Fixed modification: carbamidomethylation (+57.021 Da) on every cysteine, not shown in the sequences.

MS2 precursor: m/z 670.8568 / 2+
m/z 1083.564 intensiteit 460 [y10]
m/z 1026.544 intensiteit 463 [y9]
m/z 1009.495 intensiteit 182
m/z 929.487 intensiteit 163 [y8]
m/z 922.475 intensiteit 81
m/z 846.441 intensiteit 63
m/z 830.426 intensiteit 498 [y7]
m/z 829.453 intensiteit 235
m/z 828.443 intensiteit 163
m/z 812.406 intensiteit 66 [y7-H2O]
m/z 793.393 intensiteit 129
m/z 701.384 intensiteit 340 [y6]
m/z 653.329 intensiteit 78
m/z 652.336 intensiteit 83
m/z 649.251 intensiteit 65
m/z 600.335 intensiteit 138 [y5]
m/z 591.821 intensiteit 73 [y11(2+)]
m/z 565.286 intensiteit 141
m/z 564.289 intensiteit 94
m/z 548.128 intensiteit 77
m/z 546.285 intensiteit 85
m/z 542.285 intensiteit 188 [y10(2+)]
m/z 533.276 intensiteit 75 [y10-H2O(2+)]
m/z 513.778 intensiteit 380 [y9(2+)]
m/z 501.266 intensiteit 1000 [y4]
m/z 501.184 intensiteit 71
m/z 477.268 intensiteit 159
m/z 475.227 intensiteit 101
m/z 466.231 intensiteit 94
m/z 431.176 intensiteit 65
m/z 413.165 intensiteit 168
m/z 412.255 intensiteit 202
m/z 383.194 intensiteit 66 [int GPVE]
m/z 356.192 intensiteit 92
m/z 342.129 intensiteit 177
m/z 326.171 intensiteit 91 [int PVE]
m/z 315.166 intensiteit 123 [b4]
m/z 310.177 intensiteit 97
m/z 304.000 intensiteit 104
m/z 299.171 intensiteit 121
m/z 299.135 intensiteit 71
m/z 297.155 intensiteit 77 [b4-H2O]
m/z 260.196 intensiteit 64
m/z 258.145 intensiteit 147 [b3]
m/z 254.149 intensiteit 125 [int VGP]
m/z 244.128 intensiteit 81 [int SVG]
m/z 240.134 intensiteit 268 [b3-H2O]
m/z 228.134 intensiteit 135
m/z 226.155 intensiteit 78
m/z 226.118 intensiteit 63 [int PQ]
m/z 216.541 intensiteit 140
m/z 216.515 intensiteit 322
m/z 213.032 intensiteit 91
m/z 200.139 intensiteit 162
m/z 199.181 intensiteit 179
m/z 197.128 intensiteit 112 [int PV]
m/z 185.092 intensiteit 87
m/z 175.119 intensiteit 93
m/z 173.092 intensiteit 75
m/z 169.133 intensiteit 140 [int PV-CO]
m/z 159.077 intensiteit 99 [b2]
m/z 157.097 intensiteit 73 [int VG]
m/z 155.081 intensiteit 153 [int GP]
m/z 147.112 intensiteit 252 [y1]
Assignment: ASVGPVETVPQEK, 99%
Modifications: none
Molecular formula: C58H97N15O21
Intensity explained: 56%
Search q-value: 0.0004
Protein: Protein 4.1 (EPB41L2, A0A3Q1LWK1)
Position in protein: 847-859
Taxon: Bos taurus
Precursor neutral mass: 1339.699 Da
Order not shown by the fragments: A1-S2, P10-E12

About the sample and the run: The sample is from Bos taurus. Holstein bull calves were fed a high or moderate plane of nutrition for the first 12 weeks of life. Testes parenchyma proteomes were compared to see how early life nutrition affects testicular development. Conditions of this sample: material: testes parenchyma. Enzyme: trypsin. Instrument and fragmentation method: Q Exactive, HCD.